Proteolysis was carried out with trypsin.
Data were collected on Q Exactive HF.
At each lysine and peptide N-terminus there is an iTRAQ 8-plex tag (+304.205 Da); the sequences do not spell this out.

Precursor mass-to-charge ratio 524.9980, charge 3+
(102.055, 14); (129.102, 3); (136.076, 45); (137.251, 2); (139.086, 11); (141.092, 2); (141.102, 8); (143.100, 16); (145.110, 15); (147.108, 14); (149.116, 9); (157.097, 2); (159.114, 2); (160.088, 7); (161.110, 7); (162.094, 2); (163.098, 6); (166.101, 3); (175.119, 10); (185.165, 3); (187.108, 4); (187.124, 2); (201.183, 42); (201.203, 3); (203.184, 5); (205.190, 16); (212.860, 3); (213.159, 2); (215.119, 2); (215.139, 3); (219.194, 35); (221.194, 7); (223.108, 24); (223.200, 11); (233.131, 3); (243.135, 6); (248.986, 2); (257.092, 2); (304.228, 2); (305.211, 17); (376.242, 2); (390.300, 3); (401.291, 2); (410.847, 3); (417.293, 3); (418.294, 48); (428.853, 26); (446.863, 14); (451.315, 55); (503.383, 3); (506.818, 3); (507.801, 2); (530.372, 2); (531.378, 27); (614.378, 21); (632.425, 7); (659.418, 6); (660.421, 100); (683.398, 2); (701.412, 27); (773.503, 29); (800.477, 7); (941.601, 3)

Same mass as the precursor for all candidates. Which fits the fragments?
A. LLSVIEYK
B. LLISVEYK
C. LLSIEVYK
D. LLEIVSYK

D fits best. Count the b and y ions that match: 4 for A, 4 for B, 4 for C and 8 for D.

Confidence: 99%
Ion assignments: 102.055 = E immonium | 136.076 = Y immonium | 159.114 = int(VS-28) | 185.165 = int(IV-28) | 187.108 = int(VS) | 213.159 = int(IV) | 215.139 = int(LE-28) | 243.135 = int(LE) | 305.211 = intact tag | 390.300 = a1 | 418.294 = b1 | 451.315 = y1 | 503.383 = a2 | 531.378 = b2 | 614.378 = y2 | 632.425 = a3 | 660.421 = b3 | 683.398 = y3-18 | 701.412 = y3 | 773.503 = b4 | 800.477 = y4